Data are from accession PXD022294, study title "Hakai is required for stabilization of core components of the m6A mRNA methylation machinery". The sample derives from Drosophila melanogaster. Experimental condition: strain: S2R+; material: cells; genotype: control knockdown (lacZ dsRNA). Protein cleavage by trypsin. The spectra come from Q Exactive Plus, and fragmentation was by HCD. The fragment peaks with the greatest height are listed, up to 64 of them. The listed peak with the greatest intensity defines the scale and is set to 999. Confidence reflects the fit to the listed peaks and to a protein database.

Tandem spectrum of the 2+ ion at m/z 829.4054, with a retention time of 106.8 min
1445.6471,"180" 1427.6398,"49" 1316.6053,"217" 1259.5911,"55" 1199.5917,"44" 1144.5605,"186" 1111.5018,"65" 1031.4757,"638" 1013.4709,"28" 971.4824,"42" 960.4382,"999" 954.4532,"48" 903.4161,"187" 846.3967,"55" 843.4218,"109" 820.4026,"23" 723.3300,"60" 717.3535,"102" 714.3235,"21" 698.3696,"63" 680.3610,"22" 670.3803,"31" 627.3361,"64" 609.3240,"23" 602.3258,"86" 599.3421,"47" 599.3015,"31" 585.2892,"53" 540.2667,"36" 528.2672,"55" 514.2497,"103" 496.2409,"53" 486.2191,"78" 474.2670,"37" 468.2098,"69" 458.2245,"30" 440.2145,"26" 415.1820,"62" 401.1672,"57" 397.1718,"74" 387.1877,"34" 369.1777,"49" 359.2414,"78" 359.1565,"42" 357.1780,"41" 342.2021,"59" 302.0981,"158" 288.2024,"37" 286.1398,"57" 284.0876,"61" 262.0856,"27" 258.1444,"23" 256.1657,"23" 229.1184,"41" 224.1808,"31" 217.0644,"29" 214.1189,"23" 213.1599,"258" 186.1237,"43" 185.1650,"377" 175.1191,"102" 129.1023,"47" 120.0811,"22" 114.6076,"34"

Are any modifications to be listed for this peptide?
No, there is none to report.

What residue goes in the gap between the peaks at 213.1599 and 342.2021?
Peak-to-peak difference 129.0422; matches glutamate (E), residue mass 129.0426.

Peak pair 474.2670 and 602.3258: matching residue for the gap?
Taking the difference yields 128.0588, in agreement with glutamine (Q), residue mass 128.0586.

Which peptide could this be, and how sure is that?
{"LVEGDLAGGEDQDALR": "99%"}

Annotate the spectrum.
960.4382: y9, 1031.4757: y10, 185.1650: a2, 213.1599: b2, 1316.6053: y13, 903.4161: y8, 1144.5605: y11, 1445.6471: y14, 302.0981: EGD internal, 514.2497: b5, 175.1191: y1, 717.3535: y6, 602.3258: y5, 359.2414: y3, 627.3361: b6, 698.3696: b7, 415.1820: EGDL internal, 284.0876: EGD-H2O internal, 723.3300: y14²⁺, 342.2021: b3, 401.1672: VEGD internal, 286.1398: VEG internal, 846.3967: y7, 1259.5911: y12, 496.2409: b5-H2O, 1427.6398: y14-H2O, 599.3421: a6, 357.1780: GDLA internal, 229.1184: VE internal, 288.2024: y2, 474.2670: y4, 670.3803: a7, 1013.4709: y10-H2O, 609.3240: b6-H2O, 820.4026: parent-H2O²⁺, 680.3610: b7-H2O, 714.3235: y14-H2O²⁺
Looks chimeric with: GSVDVDIQGPNGEIEK/2 at m/z 828.91, with 359.1565: b4, 458.2245: b5, 843.4218: y8, 971.4824: y9, 1199.5917: y11